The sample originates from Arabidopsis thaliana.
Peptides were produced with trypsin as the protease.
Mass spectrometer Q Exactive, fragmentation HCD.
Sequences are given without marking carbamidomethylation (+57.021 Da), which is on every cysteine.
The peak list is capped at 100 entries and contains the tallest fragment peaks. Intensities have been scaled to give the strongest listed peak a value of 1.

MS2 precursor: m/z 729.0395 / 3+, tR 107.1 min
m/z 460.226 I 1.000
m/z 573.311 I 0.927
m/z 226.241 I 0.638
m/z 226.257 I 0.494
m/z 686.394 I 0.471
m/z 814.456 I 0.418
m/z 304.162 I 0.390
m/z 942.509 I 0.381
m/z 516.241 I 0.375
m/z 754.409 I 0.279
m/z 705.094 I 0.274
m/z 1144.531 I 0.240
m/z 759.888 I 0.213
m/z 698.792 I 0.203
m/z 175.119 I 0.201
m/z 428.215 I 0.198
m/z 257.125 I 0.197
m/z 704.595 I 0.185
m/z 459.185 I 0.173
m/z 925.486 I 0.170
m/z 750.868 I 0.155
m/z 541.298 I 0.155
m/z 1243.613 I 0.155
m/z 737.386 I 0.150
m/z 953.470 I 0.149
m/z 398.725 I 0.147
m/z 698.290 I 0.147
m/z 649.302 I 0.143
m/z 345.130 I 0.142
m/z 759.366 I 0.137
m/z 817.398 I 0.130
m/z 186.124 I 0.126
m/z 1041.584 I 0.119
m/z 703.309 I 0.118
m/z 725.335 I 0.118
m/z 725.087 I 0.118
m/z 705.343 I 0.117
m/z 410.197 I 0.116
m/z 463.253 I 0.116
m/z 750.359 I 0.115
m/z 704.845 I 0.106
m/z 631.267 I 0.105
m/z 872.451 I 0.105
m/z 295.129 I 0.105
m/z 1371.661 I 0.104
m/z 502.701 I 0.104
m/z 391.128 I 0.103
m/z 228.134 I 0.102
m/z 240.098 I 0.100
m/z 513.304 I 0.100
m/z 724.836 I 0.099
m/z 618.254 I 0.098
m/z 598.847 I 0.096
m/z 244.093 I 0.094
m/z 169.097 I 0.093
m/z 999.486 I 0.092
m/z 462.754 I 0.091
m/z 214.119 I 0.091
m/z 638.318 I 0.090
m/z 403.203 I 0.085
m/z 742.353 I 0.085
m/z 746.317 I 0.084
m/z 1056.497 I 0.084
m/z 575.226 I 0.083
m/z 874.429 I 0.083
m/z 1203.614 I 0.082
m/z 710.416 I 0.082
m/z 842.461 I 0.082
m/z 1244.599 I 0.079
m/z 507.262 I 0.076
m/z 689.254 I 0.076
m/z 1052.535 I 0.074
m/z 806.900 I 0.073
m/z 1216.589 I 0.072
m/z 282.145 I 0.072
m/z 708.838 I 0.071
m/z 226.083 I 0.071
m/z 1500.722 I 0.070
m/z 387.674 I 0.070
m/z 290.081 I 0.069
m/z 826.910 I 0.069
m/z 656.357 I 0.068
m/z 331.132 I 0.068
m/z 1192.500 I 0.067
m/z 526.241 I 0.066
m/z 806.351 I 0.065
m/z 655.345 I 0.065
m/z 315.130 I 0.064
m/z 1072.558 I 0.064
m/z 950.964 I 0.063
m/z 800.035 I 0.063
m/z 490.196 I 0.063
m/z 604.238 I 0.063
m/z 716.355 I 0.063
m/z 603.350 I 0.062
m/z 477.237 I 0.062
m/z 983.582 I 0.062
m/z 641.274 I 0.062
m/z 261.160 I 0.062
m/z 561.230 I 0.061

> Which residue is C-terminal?
Arginine (R).

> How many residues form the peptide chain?
19 residues long.

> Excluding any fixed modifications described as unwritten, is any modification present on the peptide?
No modification to report.

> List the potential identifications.
LGQEINVTCEVQQLLGNNR [near certain, 99%]

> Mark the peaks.
460.226 [y4], 573.311 [y5], 686.394 [y6], 814.456 [y7], 942.509 [y8], 754.409 [b7], 1144.531 [b10], 175.119 [y1], 428.215 [b4], 925.486 [y8-NH3], 541.298 [b5], 1243.613 [b11], 737.386 [b7-NH3], 1041.584 [y9], 463.253 [y8-NH3 2+], 1371.661 [b12], 391.128 [int. TCE], 513.304 [a5], 999.486 [y17-NH3 2+], 638.318 [b6-NH3], 403.203 [y3], 282.145 [b3-NH3], 655.345 [b6], 315.130 [int. GQE], 490.196 [int. VTCE], 716.355 [y12 2+]